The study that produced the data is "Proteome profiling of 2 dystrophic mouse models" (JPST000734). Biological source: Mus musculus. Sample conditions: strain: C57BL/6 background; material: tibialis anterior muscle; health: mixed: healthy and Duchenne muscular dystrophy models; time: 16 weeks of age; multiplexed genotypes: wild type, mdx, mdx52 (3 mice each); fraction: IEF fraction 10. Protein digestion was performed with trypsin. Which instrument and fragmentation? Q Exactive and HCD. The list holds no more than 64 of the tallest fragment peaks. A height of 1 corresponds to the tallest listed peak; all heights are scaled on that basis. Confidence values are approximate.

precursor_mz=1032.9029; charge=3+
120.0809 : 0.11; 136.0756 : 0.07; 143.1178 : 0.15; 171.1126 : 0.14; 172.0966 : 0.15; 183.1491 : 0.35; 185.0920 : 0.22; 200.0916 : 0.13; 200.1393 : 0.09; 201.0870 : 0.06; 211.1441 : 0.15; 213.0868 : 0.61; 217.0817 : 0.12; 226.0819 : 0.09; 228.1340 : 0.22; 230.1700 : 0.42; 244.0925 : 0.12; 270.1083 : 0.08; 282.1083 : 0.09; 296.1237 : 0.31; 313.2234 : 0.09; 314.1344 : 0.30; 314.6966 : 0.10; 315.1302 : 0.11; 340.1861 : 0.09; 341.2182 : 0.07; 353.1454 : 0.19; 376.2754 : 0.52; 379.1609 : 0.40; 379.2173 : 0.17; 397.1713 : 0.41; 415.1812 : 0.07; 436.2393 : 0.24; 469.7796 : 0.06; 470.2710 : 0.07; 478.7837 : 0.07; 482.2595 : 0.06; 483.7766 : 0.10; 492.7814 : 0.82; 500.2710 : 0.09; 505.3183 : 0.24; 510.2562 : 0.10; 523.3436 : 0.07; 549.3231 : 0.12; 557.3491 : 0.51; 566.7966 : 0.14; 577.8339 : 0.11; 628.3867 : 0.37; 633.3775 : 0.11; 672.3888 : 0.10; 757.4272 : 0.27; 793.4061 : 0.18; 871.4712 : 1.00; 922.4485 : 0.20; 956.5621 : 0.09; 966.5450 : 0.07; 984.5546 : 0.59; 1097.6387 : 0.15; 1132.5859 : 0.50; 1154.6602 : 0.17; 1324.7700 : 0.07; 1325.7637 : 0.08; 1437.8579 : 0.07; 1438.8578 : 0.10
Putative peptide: [TMT6plex]-VK[Succinyl]AENIIGLGLPDTTIPIEC[Carbamidomethyl]QEK[TMT6plex]
Probability correct: 0.90
Precursor error: +1.2 ppm
Taxon: Mus musculus
Neutral mass: 3095.687 Da
Residues whose order the peaks leave open: V1-K2, L9-G10, P12-I16, P17-I18
Peaks accounted for:
120.0809 : 0.11 <?>; 136.0756 : 0.07 <?>; 143.1178 : 0.15 <int IG-CO>; 171.1126 : 0.14 <int IG>; 172.0966 : 0.15 <?>; 183.1491 : 0.35 <int LP-CO>; 185.0920 : 0.22 <int PD-CO>; 200.0916 : 0.13 <?>; 200.1393 : 0.09 <int NI-CO>; 201.0870 : 0.06 <int AE>; 211.1441 : 0.15 <int LP>; 213.0868 : 0.61 <int PD>; 217.0817 : 0.12 <int DT>; 226.0819 : 0.09 <int EN-H2O>; 228.1340 : 0.22 <int NI>; 230.1700 : 0.42 <intact tag>; 244.0925 : 0.12 <int EN>; 270.1083 : 0.08 <?>; 282.1083 : 0.09 <?>; 296.1237 : 0.31 <int PDT-H2O>; 313.2234 : 0.09 <?>; 314.1344 : 0.30 <int PDT>; 314.6966 : 0.10 <b3^2+>; 315.1302 : 0.11 <int AEN>; 340.1861 : 0.09 <int PIE>; 341.2182 : 0.07 <int NII>; 353.1454 : 0.19 <?>; 376.2754 : 0.52 <y1>; 379.1609 : 0.40 <?>; 379.2173 : 0.17 <b4^2+>; 397.1713 : 0.41 <?>; 415.1812 : 0.07 <int PDTT>; 436.2393 : 0.24 <b5^2+>; 469.7796 : 0.06 <?>; 470.2710 : 0.07 <?>; 478.7837 : 0.07 <?>; 482.2595 : 0.06 <?>; 483.7766 : 0.10 <b6-H2O^2+>; 492.7814 : 0.82 <b6^2+>; 500.2710 : 0.09 <?>; 505.3183 : 0.24 <y2>; 510.2562 : 0.10 <?>; 523.3436 : 0.07 <?>; 549.3231 : 0.12 <b7^2+>; 557.3491 : 0.51 <b2>; 566.7966 : 0.14 <y7^2+>; 577.8339 : 0.11 <b8^2+>; 628.3867 : 0.37 <b3>; 633.3775 : 0.11 <y3>; 672.3888 : 0.10 <?>; 757.4272 : 0.27 <b4>; 793.4061 : 0.18 <y4>; 871.4712 : 1.00 <b5>; 922.4485 : 0.20 <y5>; 956.5621 : 0.09 <a6>; 966.5450 : 0.07 <b6-H2O>; 984.5546 : 0.59 <b6>; 1097.6387 : 0.15 <b7>; 1132.5859 : 0.50 <y7>; 1154.6602 : 0.17 <b8>; 1324.7700 : 0.07 <b10>; 1325.7637 : 0.08 <b10 iso1>; 1437.8579 : 0.07 <b11>; 1438.8578 : 0.10 <b11 iso1>